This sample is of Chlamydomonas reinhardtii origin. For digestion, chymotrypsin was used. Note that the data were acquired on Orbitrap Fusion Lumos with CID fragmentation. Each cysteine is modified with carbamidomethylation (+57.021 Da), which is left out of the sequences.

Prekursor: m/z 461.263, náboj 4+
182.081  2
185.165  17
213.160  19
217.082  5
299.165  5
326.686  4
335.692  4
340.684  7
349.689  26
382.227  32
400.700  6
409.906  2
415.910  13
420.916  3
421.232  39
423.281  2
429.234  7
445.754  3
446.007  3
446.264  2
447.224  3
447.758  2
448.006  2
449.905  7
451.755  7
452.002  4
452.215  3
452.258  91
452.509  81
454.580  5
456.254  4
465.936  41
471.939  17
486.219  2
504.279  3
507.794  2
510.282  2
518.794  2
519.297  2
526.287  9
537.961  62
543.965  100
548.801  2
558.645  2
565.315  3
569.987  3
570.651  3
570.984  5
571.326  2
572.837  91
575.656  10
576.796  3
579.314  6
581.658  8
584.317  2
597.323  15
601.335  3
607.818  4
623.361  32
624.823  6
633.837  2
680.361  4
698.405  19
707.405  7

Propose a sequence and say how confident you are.
VLTDPATPSDVTRKTKL (very high, 99%)

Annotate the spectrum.
- 543.965: y15³⁺
- 572.837: y10²⁺
- 623.361: y11²⁺
- 382.227: y10³⁺
- 213.160: b2
- 698.405: y13-H2O²⁺
- 471.939: y13³⁺
- 185.165: a2
- 597.323: b6
- 415.910: y11³⁺
- 526.287: b5
- 581.658: y16³⁺
- 707.405: y13²⁺
- 429.234: b4
- 579.314: b6-H2O
- 570.984: b16³⁺
- 217.082: internal TD
- 680.361: b7-H2O
- 510.282: y14³⁺
- 423.281: y7²⁺

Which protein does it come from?
VWFA domain-containing protein (CHLRE_09g401900v5, A0A2K3DCR6), residues 272 to 288.